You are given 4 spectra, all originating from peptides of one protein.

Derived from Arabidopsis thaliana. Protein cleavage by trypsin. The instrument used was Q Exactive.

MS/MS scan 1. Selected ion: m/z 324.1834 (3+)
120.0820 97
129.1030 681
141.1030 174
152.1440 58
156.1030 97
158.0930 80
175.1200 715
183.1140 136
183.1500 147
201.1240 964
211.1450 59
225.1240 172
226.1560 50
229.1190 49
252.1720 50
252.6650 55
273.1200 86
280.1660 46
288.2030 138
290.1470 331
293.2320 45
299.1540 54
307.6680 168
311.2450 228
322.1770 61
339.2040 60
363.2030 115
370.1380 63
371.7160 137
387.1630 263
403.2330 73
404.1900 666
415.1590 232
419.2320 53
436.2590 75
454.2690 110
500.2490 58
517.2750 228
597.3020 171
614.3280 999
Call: DLKPLNDR (0.99)
Ions assigned: 158.0930 y1-NH3, 175.1200 y1, 183.1500 internal PL-CO, 201.1240 a2, 211.1450 internal PL, 226.1560 internal KP, 229.1190 b2, 273.1200 y2-NH3, 290.1470 y2, 299.1540 y5-NH3++, 307.6680 y5++, 339.2040 b3-H2O, 363.2030 y6-NH3++, 371.7160 y6++, 387.1630 y3-NH3, 404.1900 y3, 436.2590 b4-H2O, 454.2690 b4, 500.2490 y4-NH3, 517.2750 y4, 597.3020 y5-NH3, 614.3280 y5

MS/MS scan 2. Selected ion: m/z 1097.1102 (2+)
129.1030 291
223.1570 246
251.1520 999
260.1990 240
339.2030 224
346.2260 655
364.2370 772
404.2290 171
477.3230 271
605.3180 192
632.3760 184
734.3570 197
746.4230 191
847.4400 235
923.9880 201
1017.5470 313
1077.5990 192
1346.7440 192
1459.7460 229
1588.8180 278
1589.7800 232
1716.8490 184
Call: HLILKEDDIVGILETEDIK (0.99)
Ions assigned: 129.1030 y1-H2O, 223.1570 a2, 251.1520 b2, 260.1990 y2, 346.2260 b3-H2O, 364.2370 b3, 477.3230 b4, 605.3180 y5, 734.3570 y6, 847.4400 y7, 1017.5470 y9, 1077.5990 b9, 1346.7440 b12, 1459.7460 y13, 1588.8180 y14

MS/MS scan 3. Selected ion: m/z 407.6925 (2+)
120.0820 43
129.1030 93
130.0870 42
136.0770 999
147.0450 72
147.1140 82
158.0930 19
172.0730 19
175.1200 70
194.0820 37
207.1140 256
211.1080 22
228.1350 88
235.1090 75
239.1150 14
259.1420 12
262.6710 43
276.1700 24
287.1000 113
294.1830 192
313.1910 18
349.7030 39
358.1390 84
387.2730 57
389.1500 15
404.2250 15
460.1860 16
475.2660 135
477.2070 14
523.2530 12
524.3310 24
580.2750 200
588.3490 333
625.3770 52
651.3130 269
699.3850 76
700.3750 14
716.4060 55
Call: YAGNDFK (0.99)
Ions assigned: 120.0820 immonium F, 129.1030 y1-H2O, 130.0870 y1-NH3, 136.0770 immonium Y, 147.1140 y1, 172.0730 internal GN, 207.1140 a2, 235.1090 b2, 276.1700 y2-H2O, 287.1000 internal GND, 294.1830 y2, 358.1390 internal AGND, 389.1500 b4-NH3, 523.2530 y4, 580.2750 y5, 651.3130 y6

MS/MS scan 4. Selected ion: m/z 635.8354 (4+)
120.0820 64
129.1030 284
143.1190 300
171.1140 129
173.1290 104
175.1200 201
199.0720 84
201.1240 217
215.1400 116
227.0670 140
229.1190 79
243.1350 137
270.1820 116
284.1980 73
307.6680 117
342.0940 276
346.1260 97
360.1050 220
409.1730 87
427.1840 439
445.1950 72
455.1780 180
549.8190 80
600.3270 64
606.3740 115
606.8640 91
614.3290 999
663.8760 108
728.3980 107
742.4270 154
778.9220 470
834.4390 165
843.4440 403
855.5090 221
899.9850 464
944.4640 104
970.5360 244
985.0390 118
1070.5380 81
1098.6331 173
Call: EDDIVGILETEDIKDLKPLNDR (0.99)
Ions assigned: 143.1190 internal GI-CO, 171.1140 internal GI, 175.1200 y1, 201.1240 internal DI-CO, 215.1400 internal LE-CO, 227.0670 b2-H2O, 229.1190 internal DI, 243.1350 internal LE, 270.1820 internal IVG, 284.1980 internal GIL, 307.6680 y5++, 342.0940 b3-H2O, 346.1260 internal TED, 360.1050 b3, 455.1780 b4-H2O, 549.8190 y9++, 600.3270 y15+++, 614.3290 y5, 663.8760 y11++, 728.3980 y12++, 742.4270 y6, 778.9220 y13++, 834.4390 y14-H2O++, 843.4440 y14++, 855.5090 y7, 899.9850 y15++, 970.5360 y8, 985.0390 y17++, 1098.6331 y9

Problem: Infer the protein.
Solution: 20 kDa chaperonin, chloroplastic (CPN20, O65282).

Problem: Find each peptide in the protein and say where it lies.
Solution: HLILKEDDIVGILETEDIK (140-158), EDDIVGILETEDIKDLKPLNDR (145-166), DLKPLNDR (159-166), YAGNDFK (227-233).

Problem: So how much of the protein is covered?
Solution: The peptides include 34 of the 253 residues of the protein (13%).